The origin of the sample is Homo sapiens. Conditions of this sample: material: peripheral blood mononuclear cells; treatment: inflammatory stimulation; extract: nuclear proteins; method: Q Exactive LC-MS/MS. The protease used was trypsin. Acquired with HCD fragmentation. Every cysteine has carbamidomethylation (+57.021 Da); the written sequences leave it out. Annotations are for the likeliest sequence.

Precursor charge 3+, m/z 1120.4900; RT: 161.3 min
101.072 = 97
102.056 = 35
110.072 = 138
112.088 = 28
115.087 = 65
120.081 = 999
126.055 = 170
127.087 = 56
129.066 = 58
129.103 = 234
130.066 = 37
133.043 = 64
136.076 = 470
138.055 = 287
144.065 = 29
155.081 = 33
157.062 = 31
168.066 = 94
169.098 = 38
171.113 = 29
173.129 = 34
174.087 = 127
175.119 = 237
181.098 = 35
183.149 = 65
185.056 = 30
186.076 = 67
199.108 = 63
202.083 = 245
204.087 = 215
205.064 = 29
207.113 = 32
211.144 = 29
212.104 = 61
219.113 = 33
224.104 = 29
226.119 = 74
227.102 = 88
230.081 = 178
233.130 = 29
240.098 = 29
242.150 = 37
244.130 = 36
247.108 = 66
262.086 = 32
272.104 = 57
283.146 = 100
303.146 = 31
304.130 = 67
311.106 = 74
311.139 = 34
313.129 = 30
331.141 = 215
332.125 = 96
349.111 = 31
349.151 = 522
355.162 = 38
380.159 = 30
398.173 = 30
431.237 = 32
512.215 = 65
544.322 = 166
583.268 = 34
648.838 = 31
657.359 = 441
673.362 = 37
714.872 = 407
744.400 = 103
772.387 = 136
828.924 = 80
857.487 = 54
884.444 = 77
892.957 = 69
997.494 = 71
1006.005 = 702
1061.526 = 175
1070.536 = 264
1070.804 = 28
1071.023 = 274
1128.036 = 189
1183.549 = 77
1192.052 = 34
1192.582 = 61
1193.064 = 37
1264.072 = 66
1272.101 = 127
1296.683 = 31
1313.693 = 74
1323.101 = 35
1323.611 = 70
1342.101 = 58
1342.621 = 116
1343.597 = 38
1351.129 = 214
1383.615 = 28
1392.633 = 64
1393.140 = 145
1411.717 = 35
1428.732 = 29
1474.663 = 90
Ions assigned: y1 +R at 175.119, y3 +QQ at 431.237, y4 +L at 544.322, y5 +E at 673.362, y6 +A at 744.400, y7 +I at 857.487, y10 +WNR at 1313.693, y10(2+) at 657.359, y11 +D at 1428.732, y11(2+) at 714.872, y12(2+) +D at 772.387, y13(2+) +L at 828.924, y14(2+) +Q at 892.957, y16(2+) +PE at 1006.005, y17(2+) +E at 1070.536, y18(2+) +D at 1128.036, y20(2+) +CQ at 1272.101, y22(2+) +GT at 1351.129, b2 +NS at 202.083, b3 +F at 349.151, b4 +Y at 512.215, y10-17 at 1296.683, y10-17(2+) at 648.838, y11-17 at 1411.717, y14-17(2+) at 884.444, y16-17(2+) at 997.494, y17-18(2+) at 1061.526, y19-17(2+) at 1183.549, y22-18(2+) at 1342.101, y22-17(2+) at 1342.621, b2-17 at 185.056, b3-18 at 331.141, b3-17 at 332.125, a2 at 174.087, int. EP-28 at 199.108, int. M[Oxidation]G at 205.064, int. EP at 227.102, int. QL at 242.150, int. TC at 262.086, int. FY-28 at 283.146, int. YM[Oxidation] at 311.106, int. FY at 311.139, int. PEQ at 355.162, int. SFY-18 at 380.159, int. SFY at 398.173, immonium Q at 101.072, immonium E at 102.056, immonium R-17 at 112.088, immonium F at 120.081, immonium C(cam) at 133.043, immonium Y at 136.076
Proposed sequence: NSFYM[Oxidation]GTCQDEPEQLDDWNRIAELQQR
Conf.: very strong, 99%
Formula: C141H211N41O51S2 | Calculated monoisotopic mass: 3358.4619 Da | Precursor error: -4.1 ppm | Protein: Nuclear mitotic apparatus protein 1 (NUMA1, Q14980) | Position in protein: 1900-1926 | Protein's organism: Homo sapiens | Measured neutral mass: 3358.448 Da | Residues whose order the peaks leave open: N1-S2, G6-T7, C8-Q9, P12-E13, W18-R20